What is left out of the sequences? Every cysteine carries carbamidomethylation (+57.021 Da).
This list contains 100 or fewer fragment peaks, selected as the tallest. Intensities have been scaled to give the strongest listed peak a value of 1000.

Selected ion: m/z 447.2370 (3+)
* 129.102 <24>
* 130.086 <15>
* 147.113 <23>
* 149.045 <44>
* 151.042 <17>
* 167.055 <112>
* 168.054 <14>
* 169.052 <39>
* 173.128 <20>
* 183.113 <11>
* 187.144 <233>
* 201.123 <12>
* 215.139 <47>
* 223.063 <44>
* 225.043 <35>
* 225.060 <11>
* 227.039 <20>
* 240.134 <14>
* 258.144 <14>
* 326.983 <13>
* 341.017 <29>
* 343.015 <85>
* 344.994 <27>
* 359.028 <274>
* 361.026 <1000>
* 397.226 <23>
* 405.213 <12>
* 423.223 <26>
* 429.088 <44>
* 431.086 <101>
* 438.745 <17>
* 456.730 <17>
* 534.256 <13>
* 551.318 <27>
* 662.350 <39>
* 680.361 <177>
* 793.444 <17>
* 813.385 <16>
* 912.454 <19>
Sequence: LNTVVDDHK(gg)GK (45%); alternatively something unlisted (55%)
Ions assigned:
* 680.361 = y5-H2O
* 129.102 = y1-H2O
* 147.113 = y1
* 912.454 = y7
* 456.730 = y7^2
* 813.385 = y6
* 130.086 = y1-NH3

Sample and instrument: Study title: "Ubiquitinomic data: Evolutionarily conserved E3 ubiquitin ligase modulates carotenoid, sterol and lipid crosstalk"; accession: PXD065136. The sample was sourced from Phaffia rhodozyma. The sample: strain: CBS 6938; genotype: wild type; material: cells; time: 12 h culture; extract: K-ε-GG ubiquitin remnant peptide enrichment. Peptides were produced with trypsin as the protease. Instrument: Q Exactive HF-X, HCD.